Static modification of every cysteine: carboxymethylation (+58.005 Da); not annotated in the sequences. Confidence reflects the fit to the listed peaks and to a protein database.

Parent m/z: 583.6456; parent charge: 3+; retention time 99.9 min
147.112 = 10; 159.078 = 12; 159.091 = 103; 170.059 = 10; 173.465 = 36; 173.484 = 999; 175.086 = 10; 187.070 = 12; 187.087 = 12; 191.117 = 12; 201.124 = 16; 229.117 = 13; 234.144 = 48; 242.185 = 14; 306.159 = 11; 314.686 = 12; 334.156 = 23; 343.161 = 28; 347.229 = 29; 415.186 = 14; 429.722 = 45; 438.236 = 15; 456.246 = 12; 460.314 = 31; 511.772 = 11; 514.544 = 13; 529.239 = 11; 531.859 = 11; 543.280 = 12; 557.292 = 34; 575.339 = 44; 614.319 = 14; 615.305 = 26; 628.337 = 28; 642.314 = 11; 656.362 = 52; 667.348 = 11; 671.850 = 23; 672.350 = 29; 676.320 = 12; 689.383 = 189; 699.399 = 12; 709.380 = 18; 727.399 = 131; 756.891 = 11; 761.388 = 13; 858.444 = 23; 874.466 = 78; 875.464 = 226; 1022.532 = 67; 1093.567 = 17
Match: LKGEEVAFWNDLLSK 99%
Mods: none
Mass error: +0.3 ppm
Share of listed intensity explained: 51%
Measured neutral mass: 1747.915 Da
Stretches of unproven order: L1-K2, G3-E5
Marked peaks: y1 at 147.11 | int GE-CO at 159.08 | Imm-W at 159.09 | int GE at 187.07 | int LS at 201.12 | int EV at 229.12 | y2 at 234.14 | b2 at 242.19 | int FW-CO at 306.16 | int FW at 334.16 | int NDL at 343.16 | y3 at 347.23 | y7-NH3 2+ at 429.72 | y7 2+ at 438.24 | int NDLL at 456.25 | y4 at 460.31 | y8 2+ at 511.77 | int WNDL at 529.24 | b5 at 557.29 | y5 at 575.34 | b6 at 656.36 | y6-NH3 at 672.35 | y6 at 689.38 | a7 at 699.40 | b7-H2O at 709.38 | b7 at 727.40 | y7-NH3 at 858.44 | b8 at 874.47 | y7 at 875.46 | y8 at 1022.53 | y9 at 1093.57

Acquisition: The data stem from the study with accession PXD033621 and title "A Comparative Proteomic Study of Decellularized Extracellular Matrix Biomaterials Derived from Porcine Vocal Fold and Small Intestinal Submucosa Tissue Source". The sample is from Sus scrofa. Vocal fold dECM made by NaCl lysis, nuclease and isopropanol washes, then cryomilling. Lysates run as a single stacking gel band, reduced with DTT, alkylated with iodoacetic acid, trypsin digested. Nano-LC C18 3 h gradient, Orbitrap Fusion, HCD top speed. Sample details: material: vocal fold; treatment: native (not decellularized). The proteins had been digested by trypsin. Measurements were performed with Orbitrap Fusion as the instrument.